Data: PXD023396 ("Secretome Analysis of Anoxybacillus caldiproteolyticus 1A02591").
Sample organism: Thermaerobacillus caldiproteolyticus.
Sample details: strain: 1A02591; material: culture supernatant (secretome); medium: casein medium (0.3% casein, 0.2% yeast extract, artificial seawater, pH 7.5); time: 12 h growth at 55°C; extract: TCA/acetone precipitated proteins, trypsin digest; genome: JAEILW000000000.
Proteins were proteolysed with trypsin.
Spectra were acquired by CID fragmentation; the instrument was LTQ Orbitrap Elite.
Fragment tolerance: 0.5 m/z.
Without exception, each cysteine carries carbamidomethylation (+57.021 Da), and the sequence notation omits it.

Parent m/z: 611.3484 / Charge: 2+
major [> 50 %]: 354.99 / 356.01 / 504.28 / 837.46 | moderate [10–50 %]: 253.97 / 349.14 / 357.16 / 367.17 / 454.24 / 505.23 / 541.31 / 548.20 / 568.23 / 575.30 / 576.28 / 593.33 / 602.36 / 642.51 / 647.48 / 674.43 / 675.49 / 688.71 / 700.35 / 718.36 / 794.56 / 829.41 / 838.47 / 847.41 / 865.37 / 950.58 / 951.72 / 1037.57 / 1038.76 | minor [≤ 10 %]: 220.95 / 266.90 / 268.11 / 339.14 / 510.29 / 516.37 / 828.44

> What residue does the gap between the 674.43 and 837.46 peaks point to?
The separation is 163.03, consistent with tyrosine (Y) at residue mass 163.06.

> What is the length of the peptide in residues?
Residue count: 11.

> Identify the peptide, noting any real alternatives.
#1 SPSIYVAFPIK (confidence 99%)

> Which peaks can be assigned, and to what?
y4 504.28
y5 575.30
y6 674.43
y7 837.46
y8 950.58
y9 1037.57
b5 548.20
b7 718.36
b8 865.37
y3-H2O 339.14
y9-H2O^2 510.29
b4-H2O 367.17
b7-H2O 700.35
b8-H2O 847.41
precursor-H2O^2 602.36
y4 13C 505.23
y5 13C 576.28
y6 13C 675.49
y7 13C 838.47
y9 13C 1038.76

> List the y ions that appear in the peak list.
y4, y5, y6, y7, y8 and y9.

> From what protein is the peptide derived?
Isoleucine--tRNA ligase (ileS, A0A7V9Z528), residues 206 to 216.

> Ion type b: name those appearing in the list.
b5, b7 and b8.

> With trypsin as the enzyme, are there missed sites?
No missed cleavages.